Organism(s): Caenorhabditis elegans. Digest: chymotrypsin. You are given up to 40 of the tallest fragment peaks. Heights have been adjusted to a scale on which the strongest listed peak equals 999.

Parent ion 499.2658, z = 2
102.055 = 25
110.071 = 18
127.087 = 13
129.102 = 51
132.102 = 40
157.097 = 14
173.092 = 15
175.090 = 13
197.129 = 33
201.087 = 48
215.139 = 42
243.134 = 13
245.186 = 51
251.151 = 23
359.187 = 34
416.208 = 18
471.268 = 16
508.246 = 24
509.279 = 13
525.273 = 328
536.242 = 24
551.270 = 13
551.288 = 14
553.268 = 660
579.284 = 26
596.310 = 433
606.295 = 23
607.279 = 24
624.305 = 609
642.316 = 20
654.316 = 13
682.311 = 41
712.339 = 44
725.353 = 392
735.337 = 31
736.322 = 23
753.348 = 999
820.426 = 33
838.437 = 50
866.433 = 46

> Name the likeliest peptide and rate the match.
AMRGHAEIL (0.99)

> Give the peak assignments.
immonium E = 102.055 | immonium H = 110.071 | y1 = 132.102 | int(AE-CO) = 173.092 | a2 = 175.090 | int(AE) = 201.087 | int(EI-CO) = 215.139 | int(EI) = 243.134 | y2 = 245.186 | b3 = 359.187 | b4 = 416.208 | a5 = 525.273 | b5-NH3 = 536.242 | b5 = 553.268 | a6 = 596.310 | b6-H2O = 606.295 | b6-NH3 = 607.279 | b6 = 624.305 | a7 = 725.353 | b7-H2O = 735.337 | b7-NH3 = 736.322 | b7 = 753.348 | a8 = 838.437 | b8 = 866.433

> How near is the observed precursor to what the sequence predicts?
The calculated m/z is 499.2660, so the error is -0.4 ppm.

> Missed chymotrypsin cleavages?
None were missed.